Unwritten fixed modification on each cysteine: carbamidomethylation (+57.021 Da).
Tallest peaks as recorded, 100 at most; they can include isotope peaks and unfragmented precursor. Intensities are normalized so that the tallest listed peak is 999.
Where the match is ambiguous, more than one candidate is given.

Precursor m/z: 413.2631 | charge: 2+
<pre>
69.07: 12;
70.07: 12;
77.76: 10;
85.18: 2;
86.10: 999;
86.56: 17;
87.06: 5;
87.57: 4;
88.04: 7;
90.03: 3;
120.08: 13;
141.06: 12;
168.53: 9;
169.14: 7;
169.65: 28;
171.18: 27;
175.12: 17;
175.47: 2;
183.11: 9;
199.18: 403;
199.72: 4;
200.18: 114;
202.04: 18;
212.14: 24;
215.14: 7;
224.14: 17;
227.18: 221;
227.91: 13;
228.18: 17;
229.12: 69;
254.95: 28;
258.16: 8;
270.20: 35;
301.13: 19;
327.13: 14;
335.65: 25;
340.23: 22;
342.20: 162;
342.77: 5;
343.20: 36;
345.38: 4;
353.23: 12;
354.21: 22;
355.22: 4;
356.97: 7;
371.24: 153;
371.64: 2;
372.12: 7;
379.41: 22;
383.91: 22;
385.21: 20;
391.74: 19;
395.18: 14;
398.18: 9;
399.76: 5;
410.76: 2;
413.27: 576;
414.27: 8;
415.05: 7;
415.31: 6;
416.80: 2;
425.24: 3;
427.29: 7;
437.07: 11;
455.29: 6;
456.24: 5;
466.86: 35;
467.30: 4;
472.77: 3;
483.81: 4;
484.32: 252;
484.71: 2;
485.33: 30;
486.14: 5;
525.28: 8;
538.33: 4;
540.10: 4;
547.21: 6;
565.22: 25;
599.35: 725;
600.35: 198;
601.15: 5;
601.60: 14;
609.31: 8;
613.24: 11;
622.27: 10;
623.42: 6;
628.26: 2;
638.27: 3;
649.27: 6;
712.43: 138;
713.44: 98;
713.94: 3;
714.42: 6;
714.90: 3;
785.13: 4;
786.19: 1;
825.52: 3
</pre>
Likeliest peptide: ILDLPVR
How sure: 0.95
Modifications: none | Chemical formula: C38H68N10O10 | Calculated mass: 824.5120 Da | Explained intensity: 73% | Backbone bonds with an ion: 5 of 6 | Precursor neutral mass: 824.512 Da | Residues the ladder does not order: P5-V6
What each peak is:
70.07,imm P
86.10,imm L/I
88.04,imm D
175.12,y1
199.18,a2
200.18,a2 isotope
227.18,b2
229.12,internal-LD
342.20,b3
343.20,b3 isotope
353.23,y3-H2O
371.24,y3
425.24,internal-DLPV
427.29,a4
455.29,b4
467.30,y4-NH3
484.32,y4
485.33,y4 isotope
599.35,y5
600.35,y5 isotope
712.43,y6
713.44,y6 isotope
825.52,p

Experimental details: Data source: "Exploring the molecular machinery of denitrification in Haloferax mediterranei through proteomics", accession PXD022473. The biological source of the sample is Haloferax mediterranei ATCC 33500. Conditions of this sample: strain: R-4 (ATCC 33500); material: membrane fraction (detergent micelles); genotype: wild type; treatment: anaerobic with 50 mM nitrate (denitrifying); time: 6 days anaerobic incubation; medium: 20% salt water with 0.5% yeast extract; extract: Triton X-100 solubilised membrane proteins; method: reversed-phase peptide LC, positive ESI QTOF, Auto MS/MS. Proteolytic enzyme: trypsin. These are CID spectra.